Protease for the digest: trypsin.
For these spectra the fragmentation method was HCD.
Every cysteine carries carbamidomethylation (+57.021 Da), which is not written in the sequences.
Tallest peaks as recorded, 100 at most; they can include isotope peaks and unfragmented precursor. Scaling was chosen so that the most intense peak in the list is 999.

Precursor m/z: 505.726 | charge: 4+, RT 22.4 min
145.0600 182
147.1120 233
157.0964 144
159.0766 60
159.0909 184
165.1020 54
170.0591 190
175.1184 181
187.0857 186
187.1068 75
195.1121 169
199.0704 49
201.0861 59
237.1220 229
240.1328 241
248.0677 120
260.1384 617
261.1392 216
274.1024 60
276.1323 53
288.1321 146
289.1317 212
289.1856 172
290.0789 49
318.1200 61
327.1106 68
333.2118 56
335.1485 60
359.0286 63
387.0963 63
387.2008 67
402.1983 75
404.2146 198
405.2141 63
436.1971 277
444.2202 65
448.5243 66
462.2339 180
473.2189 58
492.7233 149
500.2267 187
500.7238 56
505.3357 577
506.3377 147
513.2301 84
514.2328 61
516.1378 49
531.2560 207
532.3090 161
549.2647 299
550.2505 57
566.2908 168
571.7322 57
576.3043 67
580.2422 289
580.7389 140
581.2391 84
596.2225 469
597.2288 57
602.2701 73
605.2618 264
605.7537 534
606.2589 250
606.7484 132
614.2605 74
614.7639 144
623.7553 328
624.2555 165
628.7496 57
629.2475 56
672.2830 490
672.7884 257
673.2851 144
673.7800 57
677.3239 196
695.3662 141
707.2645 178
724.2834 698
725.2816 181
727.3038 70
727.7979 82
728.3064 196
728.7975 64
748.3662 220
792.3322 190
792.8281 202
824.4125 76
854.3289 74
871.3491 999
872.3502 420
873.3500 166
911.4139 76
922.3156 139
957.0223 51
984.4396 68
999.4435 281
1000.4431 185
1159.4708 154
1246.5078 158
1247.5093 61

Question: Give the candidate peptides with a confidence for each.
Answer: SGEKFQPSCKFQCTCR
Certainty: near certain, 99%

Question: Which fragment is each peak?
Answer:
b2 145.0600
y1 175.1184
SC internal 248.0677
CK-CO internal 261.1392
b3 274.1024
FQ internal 276.1323
CK internal 289.1317
y2-NH3 318.1200
y2 335.1485
EKF-H2O internal 387.2008
b4 402.1983
EKF internal 405.2141
y3 436.1971
y10+++ 448.5243
GEKF internal 462.2339
PSCK internal 473.2189
y7++ 500.2267
y7++ 13C 500.7238
b5-H2O 531.2560
b5 549.2647
y8-NH3++ 571.7322
y8++ 580.2422
y8++ 13C 580.7389
y8++ 13C2 581.2391
y4 596.2225
y4 13C 597.2288
y9++ 623.7553
y9++ 13C 624.2555
y10++ 672.2830
y10++ 13C 672.7884
y10++ 13C2 673.2851
b6 677.3239
y5-NH3 707.2645
y5 724.2834
y5 13C 725.2816
y11-H2O++ 727.3038
y11-NH3++ 727.7979
y6-NH3 854.3289
y6 871.3491
y6 13C 872.3502
y6 13C2 873.3500
y7 999.4435
y7 13C 1000.4431
y8 1159.4708
y9 1246.5078
y9 13C 1247.5093